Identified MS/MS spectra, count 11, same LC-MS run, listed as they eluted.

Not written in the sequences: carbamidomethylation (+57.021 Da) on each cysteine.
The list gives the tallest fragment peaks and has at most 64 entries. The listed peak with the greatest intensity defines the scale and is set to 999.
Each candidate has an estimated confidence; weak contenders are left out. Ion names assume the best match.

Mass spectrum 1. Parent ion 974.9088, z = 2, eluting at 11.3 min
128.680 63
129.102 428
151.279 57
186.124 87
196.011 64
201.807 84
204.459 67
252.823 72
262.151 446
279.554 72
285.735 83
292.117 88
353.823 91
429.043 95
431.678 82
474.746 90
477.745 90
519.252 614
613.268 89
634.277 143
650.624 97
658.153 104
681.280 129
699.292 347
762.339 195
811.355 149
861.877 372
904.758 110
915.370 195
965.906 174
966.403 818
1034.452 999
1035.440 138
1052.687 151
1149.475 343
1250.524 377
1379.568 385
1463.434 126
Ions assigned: 262.151 = y2, 519.252 = y4, 634.277 = y5, 762.339 = y6, 1034.452 = y9, 1149.475 = y10, 1250.524 = y11, 1379.568 = y12, 811.355 = y15(2+), 861.877 = y16(2+), 699.292 = b7, 915.370 = b9, 681.280 = b7-H2O, 965.906 = p-H2O(2+), 966.403 = p-NH3(2+), 186.124 = int(GK)
Best match: [Gln->pyro-Glu]-QDTGGKETDGSQQDQESR - 99%

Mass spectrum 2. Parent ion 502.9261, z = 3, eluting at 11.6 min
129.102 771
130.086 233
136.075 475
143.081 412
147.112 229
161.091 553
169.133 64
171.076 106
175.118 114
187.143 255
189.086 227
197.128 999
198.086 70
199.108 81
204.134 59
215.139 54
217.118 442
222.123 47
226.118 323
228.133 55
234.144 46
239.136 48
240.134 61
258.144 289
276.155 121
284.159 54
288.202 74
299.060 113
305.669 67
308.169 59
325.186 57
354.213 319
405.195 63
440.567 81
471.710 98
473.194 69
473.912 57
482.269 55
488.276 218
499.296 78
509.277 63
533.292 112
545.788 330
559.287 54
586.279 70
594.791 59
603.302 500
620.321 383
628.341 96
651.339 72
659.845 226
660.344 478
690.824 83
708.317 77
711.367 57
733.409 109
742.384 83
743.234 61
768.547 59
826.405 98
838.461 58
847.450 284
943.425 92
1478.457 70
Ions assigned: 147.112 = y1, 276.155 = y2, 405.195 = y3, 533.292 = y4, 620.321 = y5, 733.409 = y6, 847.450 = y7, 488.276 = y8(2+), 545.788 = y9(2+), 603.302 = y10(2+), 659.845 = y11(2+), 473.912 = y12(3+), 189.086 = b2, 129.102 = y1-H2O, 130.086 = y1-NH3, 258.144 = y2-H2O, 594.791 = y10-NH3(2+), 171.076 = b2-H2O, 284.159 = b3-H2O, 161.091 = a2, 473.194 = int(DDKN)
Best match: STLDDKNISKEEK - 99%

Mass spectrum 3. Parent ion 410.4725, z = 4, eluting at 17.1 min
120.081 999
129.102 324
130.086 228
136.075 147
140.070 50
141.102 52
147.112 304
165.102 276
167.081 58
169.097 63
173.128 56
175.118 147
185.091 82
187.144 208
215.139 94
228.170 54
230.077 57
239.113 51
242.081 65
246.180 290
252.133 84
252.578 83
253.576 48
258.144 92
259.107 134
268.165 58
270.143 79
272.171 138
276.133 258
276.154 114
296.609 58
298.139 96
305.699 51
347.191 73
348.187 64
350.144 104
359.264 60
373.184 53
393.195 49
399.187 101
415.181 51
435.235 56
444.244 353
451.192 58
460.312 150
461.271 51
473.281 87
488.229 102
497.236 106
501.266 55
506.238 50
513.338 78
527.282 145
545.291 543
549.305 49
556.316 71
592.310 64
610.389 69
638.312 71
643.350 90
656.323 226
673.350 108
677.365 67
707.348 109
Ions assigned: 147.112 = y1, 246.180 = y2, 359.264 = y3, 460.312 = y4, 506.238 = b9(2+), 129.102 = y1-H2O, 130.086 = y1-NH3, 228.170 = y2-H2O, 513.338 = y5-H2O, 610.389 = y6-H2O, 305.699 = y6-H2O(2+), 350.144 = b3-H2O, 451.192 = b4-H2O, 497.236 = b9-H2O(2+)
Best match: ETHTKPSETPATIVK - 90%

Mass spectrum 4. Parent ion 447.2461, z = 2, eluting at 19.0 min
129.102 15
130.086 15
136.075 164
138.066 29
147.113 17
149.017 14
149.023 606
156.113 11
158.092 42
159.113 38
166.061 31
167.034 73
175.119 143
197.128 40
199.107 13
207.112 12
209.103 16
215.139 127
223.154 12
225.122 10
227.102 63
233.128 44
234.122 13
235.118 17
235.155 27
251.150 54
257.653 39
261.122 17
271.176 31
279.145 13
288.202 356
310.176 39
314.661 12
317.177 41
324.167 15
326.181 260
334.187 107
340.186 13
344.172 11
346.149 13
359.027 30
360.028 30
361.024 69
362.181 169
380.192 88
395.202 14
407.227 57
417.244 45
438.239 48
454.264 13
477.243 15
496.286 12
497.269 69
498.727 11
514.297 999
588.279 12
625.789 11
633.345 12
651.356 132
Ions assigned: 175.119 = y1, 288.202 = y2, 417.244 = y3, 514.297 = y4, 257.653 = y4(2+), 651.356 = y5, 326.181 = y5(2+), 380.192 = b3, 477.243 = b4, 158.092 = y1-NH3, 271.176 = y2-NH3, 496.286 = y4-H2O, 497.269 = y4-NH3, 633.345 = y5-H2O, 317.177 = y5-H2O(2+), 225.122 = b2-H2O, 362.181 = b3-H2O, 588.279 = b5-H2O, 215.139 = a2, 438.239 = p-H2O(2+), 199.107 = int(PE-CO), 223.154 = int(LH-CO), 227.102 = int(PE), 235.118 = int(HP), 251.150 = int(LH), 340.186 = int(PEL)
Best match: ELHPELR - 99%

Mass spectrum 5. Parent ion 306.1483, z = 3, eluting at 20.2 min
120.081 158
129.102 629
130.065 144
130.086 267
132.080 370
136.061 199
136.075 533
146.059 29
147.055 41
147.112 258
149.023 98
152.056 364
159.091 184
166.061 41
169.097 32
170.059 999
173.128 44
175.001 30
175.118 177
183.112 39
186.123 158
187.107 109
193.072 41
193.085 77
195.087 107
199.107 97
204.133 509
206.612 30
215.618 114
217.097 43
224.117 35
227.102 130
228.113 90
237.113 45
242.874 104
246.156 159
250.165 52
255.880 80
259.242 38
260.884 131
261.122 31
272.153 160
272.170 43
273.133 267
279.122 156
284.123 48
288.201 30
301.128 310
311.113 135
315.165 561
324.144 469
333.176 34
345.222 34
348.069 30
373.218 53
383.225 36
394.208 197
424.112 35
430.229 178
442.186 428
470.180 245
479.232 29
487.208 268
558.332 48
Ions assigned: 147.112 = y1, 204.133 = y2, 333.176 = y3, 430.229 = y4, 215.618 = y4(2+), 324.144 = b2, 487.208 = b3, 129.102 = y1-H2O, 130.086 = y1-NH3, 186.123 = y2-H2O, 187.107 = y2-NH3, 315.165 = y3-H2O, 206.612 = y4-H2O(2+), 284.123 = int(PEG), 136.075 = Y immonium, 159.091 = W immonium
Best match: WHYPEGK - 99%

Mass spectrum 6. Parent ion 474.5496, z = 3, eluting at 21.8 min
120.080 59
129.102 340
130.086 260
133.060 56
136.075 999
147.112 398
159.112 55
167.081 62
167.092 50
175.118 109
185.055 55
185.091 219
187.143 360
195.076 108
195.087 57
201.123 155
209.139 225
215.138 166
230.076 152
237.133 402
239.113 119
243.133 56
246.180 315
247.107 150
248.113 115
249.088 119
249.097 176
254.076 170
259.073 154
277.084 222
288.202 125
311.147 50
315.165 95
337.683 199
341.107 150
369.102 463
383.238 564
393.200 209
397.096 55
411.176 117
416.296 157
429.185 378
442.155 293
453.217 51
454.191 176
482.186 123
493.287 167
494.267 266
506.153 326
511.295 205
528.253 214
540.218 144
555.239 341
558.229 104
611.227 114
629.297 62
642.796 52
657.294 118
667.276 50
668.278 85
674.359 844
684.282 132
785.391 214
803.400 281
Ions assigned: 147.112 = y1, 246.180 = y2, 383.238 = y3, 511.295 = y4, 674.359 = y5, 337.683 = y5(2+), 803.400 = y6, 277.084 = b2, 506.153 = b5, 129.102 = y1-H2O, 130.086 = y1-NH3, 493.287 = y4-H2O, 494.267 = y4-NH3, 785.391 = y6-H2O, 393.200 = y6-H2O(2+), 259.073 = b2-H2O, 442.155 = b5-CH4SO, 555.239 = b6-CH4SO, 684.282 = b7-CH4SO, 249.088 = a2, 453.217 = p-CH4SO(3+), 209.139 = int(HV-CO), 215.138 = int(LE-CO), 230.076 = int(GGD), 237.133 = int(HV), 243.133 = int(LE), 429.185 = int(YQH), 528.253 = int(YQHV), 558.229 = int(EYQH), 136.075 = Y immonium
Best match: M[Oxidation]EGGDLEYQHVK - 99%

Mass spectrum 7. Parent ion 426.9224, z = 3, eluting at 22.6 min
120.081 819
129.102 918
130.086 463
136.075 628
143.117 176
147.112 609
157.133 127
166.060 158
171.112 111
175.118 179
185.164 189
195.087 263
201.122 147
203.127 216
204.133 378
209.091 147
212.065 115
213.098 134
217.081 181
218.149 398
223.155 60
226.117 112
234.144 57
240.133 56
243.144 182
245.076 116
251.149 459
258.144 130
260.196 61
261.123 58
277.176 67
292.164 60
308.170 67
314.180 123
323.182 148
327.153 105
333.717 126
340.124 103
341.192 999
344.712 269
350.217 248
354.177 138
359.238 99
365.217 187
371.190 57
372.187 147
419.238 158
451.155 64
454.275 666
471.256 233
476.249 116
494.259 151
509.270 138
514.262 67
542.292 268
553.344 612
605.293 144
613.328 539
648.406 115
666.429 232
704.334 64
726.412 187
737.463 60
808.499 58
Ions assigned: 147.112 = y1, 204.133 = y2, 341.192 = y3, 454.275 = y4, 553.344 = y5, 277.176 = y5(2+), 666.429 = y6, 333.717 = y6(2+), 737.463 = y7, 808.499 = y8, 243.144 = b2, 372.187 = b3, 471.256 = b4, 542.292 = b5, 613.328 = b6, 726.412 = b7, 129.102 = y1-H2O, 130.086 = y1-NH3, 323.182 = y3-H2O, 226.117 = b2-NH3, 354.177 = b3-H2O, 143.117 = int(VA-CO), 171.112 = int(VA), 195.087 = int(HG), 223.155 = int(IH-CO), 240.133 = int(KE-H2O), 251.149 = int(IH), 258.144 = int(KE), 308.170 = int(IHG), 350.217 = int(VIH), 371.190 = int(EVAA)
Best match: NKEVAALVIHGK - 99%

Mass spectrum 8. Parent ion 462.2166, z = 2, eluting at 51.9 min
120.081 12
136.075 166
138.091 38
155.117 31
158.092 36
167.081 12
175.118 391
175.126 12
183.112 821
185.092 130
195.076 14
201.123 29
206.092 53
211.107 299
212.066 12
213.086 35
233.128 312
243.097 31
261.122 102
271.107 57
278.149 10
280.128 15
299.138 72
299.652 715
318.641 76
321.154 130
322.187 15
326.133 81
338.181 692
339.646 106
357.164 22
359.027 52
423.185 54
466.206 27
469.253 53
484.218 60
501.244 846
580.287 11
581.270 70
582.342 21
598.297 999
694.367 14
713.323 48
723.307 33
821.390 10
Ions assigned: 175.118 = y1, 338.181 = y2, 501.244 = y3, 598.297 = y4, 299.652 = y4(2+), 713.323 = y5, 357.164 = y5(2+), 211.107 = b2, 326.133 = b3, 423.185 = b4, 158.092 = y1-NH3, 321.154 = y2-NH3, 484.218 = y3-NH3, 580.287 = y4-H2O, 581.270 = y4-NH3, 183.112 = a2, 185.092 = int(DP-CO), 213.086 = int(DP), 233.128 = int(PY-CO), 261.122 = int(PY), 136.075 = Y immonium
Best match: [Gln->pyro-Glu]-QVDPYYR - 99%

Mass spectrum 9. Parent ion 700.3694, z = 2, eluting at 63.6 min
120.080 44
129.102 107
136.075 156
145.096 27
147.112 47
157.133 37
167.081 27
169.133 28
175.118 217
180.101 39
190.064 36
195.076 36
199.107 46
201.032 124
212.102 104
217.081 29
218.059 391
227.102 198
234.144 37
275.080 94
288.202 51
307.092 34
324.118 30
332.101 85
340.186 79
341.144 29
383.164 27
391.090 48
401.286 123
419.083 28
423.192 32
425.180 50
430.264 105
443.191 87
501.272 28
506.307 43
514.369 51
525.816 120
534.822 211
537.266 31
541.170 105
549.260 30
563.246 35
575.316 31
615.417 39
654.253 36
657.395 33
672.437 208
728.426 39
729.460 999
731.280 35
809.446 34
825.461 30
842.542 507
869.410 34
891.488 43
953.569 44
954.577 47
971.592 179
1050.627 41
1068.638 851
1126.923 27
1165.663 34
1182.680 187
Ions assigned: 175.118 = y1, 288.202 = y2, 401.286 = y3, 514.369 = y4, 615.417 = y5, 672.437 = y6, 729.460 = y7, 842.542 = y8, 971.592 = y9, 1068.638 = y10, 534.822 = y10(2+), 1182.680 = y11, 218.059 = b2, 332.101 = b3, 953.569 = y9-H2O, 1050.627 = y10-H2O, 525.816 = y10-H2O(2+), 1165.663 = y11-NH3, 541.170 = b5-NH3, 654.253 = b6-NH3, 190.064 = a2, 199.107 = int(PE-CO), 212.102 = int(NP), 227.102 = int(PE), 275.080 = int(CN), 340.186 = int(PEL), 341.144 = int(NPE), 954.577 = y9-H2O isotope
Best match: GCNPELGGTILLR - 99%

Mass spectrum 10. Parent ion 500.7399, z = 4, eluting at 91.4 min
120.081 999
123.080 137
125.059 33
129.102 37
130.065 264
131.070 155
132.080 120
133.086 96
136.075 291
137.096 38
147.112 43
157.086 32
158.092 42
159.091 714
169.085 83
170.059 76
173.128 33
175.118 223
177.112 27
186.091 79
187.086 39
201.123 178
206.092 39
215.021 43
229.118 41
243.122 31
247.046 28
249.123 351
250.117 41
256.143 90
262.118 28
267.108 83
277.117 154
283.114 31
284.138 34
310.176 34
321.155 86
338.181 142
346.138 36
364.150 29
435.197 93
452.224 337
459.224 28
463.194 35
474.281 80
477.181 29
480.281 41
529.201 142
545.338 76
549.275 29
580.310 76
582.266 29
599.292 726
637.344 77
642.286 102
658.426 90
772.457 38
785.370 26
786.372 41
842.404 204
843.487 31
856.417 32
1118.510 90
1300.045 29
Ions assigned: 175.118 = y1, 338.181 = y2, 452.224 = y3, 599.292 = y4, 785.370 = y5, 277.117 = b2, 364.150 = b3, 856.417 = b7, 1118.510 = b9, 158.092 = y1-NH3, 321.155 = y2-NH3, 435.197 = y3-NH3, 582.266 = y4-NH3, 346.138 = b3-H2O, 459.224 = b4-H2O, 249.123 = a2, 173.128 = int(SI-CO), 201.123 = int(SI), 256.143 = int(PW-CO), 262.118 = int(FN), 267.108 = int(HE), 284.138 = int(PW), 529.201 = int(HEFD), 120.081 = F immonium, 136.075 = Y immonium, 159.091 = W immonium
Best match: FESIIHEFDPWFNYR - 99%

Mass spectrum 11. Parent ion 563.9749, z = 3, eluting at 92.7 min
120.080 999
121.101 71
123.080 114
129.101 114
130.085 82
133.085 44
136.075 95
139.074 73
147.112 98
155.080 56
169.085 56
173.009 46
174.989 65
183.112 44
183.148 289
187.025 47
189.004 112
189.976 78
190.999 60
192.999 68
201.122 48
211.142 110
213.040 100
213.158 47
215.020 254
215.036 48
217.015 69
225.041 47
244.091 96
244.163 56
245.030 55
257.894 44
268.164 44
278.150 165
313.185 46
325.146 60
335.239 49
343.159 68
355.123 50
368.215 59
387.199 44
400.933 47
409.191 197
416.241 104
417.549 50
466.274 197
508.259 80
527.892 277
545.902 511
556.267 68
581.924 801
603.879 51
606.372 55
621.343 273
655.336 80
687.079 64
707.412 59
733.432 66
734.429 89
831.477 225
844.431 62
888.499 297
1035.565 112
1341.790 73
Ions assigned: 147.112 = y1, 278.150 = y2, 409.191 = y3, 508.259 = y4, 621.343 = y5, 734.429 = y6, 831.477 = y7, 416.241 = y7(2+), 888.499 = y8, 1035.565 = y9, 313.185 = b3, 556.267 = b5, 655.336 = b6, 129.101 = y1-H2O, 130.085 = y1-NH3, 268.164 = int(GPI), 325.146 = int(NEV-H2O), 343.159 = int(NEV), 120.080 = F immonium
Best match: IAQNEVFGPILVMMK - 99%

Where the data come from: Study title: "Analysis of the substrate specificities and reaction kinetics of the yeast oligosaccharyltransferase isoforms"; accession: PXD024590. Sampled organism(s): Saccharomyces cerevisiae. Immunopurified OST complexes (Ost4-1D4 tag) digested by FASP with trypsin; for site occupancy, peptides deglycosylated with EndoH; C18 ZipTip desalting; nanoLC C18 on Q Exactive, HCD data-dependent MS/MS (400–2000 m/z for occupancy, 800–2000 m/z for glycoprofiling). Recorded for this sample: strain: BY4742 derivative; material: purified oligosaccharyltransferase complex; genotype: OST3 complex only (ost6 deletion, OST3 overexpression, OST4-1D4 tag); extract: tryptic peptides, EndoH deglycosylated. Digestion enzyme: trypsin. These are HCD spectra acquired on Q Exactive.